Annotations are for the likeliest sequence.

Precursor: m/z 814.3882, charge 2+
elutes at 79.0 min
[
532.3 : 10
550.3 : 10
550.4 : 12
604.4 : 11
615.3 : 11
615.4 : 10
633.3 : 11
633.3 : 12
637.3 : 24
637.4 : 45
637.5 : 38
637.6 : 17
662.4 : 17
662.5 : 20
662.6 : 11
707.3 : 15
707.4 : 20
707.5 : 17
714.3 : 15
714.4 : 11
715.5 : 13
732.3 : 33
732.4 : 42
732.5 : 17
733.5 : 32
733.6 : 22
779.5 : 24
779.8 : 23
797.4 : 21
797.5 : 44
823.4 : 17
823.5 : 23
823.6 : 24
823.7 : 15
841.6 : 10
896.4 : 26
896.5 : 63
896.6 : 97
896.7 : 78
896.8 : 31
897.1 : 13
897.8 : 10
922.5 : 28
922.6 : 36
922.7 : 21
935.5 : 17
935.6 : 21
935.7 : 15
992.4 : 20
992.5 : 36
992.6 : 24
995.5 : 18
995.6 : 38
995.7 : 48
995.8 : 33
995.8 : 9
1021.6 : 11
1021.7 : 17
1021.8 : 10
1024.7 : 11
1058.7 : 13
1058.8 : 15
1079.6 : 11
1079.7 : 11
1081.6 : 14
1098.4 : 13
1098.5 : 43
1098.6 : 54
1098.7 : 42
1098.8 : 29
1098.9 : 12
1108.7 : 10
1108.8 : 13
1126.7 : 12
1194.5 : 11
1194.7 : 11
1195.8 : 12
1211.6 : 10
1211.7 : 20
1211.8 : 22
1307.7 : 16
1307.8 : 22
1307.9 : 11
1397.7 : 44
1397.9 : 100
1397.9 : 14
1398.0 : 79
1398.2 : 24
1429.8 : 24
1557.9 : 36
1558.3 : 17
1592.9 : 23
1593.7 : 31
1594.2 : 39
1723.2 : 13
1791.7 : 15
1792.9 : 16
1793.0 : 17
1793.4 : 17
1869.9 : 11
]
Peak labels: 662.5 = y6, 733.5 = y7 +A, 896.6 = y8 +Y, 995.7 = y9 +V, 1108.8 = y10 +L, 1195.8 = y11 +S, 633.3 = b6, 732.4 = b7 +V, 1081.6 = b10 +YAD, 1194.7 = b11 +L, 1307.8 = b12 +I, 615.3 = b6-H2O, 714.3 = b7-H2O
Call: SDDDSLVYADLISSK 0.90
Mods: none; Chemical formula: C69H110N16O29; Precursor mass error: -0.4 ppm; Intensity explained: 15%; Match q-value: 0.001; Observed mass: 1626.762 Da; Peptide ends: one end was not made by the enzyme; Order taken from the database: S1-D4, S13-K15

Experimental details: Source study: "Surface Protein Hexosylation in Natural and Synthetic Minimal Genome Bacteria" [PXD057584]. Species listed for the study: Mycoplasmoides genitalium G37 and Mycoplasma mycoides subsp. capri str. GM12. Recorded for this sample: strain: JCVI-Syn3A; material: membrane-enriched cell fraction; genotype: synthetic minimal genome; medium: SP4 medium with 3 mg/mL maltose; time: stationary phase; extract: trypsin/Lys-C digest, C18 cleanup. Peptides were generated by digestion with trypsin. Source instrument: LTQ Orbitrap Velos Pro. The fragment scans are low resolution (about ±0.5 m/z).